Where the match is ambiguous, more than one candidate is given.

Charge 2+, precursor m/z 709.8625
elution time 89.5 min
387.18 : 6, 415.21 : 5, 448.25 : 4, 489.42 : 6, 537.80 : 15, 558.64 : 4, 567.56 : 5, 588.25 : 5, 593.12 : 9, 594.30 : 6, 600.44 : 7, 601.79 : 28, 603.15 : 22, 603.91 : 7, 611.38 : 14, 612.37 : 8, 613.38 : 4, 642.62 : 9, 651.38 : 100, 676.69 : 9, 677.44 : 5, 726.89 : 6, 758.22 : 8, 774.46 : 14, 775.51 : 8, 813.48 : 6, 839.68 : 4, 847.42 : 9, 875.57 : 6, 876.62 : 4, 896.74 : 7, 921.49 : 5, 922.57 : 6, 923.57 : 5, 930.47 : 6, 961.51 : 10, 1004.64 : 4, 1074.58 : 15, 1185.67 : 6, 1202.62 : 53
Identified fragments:
| m/z | ion |
|---|---|
| 1202.62 | b10 |
| 1074.58 | b9 |
| 961.51 | b8 |
| 847.42 | b7 |
| 1185.67 | b10-NH3 |
| 930.47 | y8 |
| 489.42 | b4 |
Proposed sequence: LFEVNDENLQVV
Confidence: high
Modified residues: none
Elemental formula: C63H99N15O22
Monoisotopic mass: 1417.7089 Da
Precursor mass error: +1.1 ppm
Share of listed intensity explained: 23%
Backbone bonds with an ion: 5 of 11
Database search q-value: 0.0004
Taxon: Mesomycoplasma hyopneumoniae
Precursor neutral mass: 1417.710 Da
Termini: one end was not made by the enzyme
Residues whose order the peaks leave open: L1-V4, N5-E7

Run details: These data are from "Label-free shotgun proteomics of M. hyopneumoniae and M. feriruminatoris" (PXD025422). Species listed for the study: Mesomycoplasma hyopneumoniae 232 and Mycoplasma feriruminatoris. Experimental condition: strain: 232; material: cells; medium: Hayflick medium without glucose with 0.5% sodium pyruvate; time: 48 h growth. Peptides were generated by digestion with trypsin. Acquisition details: instrument LTQ Orbitrap Velos, fragmentation CID. Fragment m/z values are accurate only to about 0.5.